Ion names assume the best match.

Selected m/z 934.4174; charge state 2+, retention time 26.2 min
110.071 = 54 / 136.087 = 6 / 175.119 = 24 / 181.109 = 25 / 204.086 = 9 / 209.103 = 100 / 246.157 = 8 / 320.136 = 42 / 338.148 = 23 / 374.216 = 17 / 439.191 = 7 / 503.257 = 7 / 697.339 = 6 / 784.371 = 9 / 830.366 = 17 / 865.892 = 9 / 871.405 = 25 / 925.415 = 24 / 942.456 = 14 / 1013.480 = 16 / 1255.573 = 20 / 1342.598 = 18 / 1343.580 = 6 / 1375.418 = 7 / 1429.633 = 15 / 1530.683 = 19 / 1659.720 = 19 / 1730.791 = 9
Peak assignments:
y1+	175.119
y2+	246.157
y3+	374.216
y4+	503.257
y5+	697.339
y6+	784.371
y7+	871.405
y8+	942.456
y9+	1013.480
y12+	1255.573
y13+	1342.598
y14+	1429.633
y15+	1530.683
y16+	1659.720
y16++	830.366
y17+	1730.791
y17++	865.892
b2+	209.103
b3+	338.148
b4+	439.191
b3-H2O+	320.136
a2+	181.109
parent-H2O++	925.415
immonium H	110.071
Peptide call: HAETSSGGQAASSH(+57.02)EQAR (fairly high)
PTMs: carbamidomethylation on H14; Calculated mass: 1866.8205 Da; Mass error: -0.1 ppm; Backbone bonds with an ion: 15 of 17; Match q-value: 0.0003; Source protein: Filaggrin (FLG, P20930); Organism: Homo sapiens

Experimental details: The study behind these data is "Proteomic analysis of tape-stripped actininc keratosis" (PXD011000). The origin of the sample is Homo sapiens. Sample details: material: skin stratum corneum (tape strip); clinical group: normal skin. Proteins were cut into peptides with trypsin. Acquisition details: instrument Q Exactive, fragmentation HCD.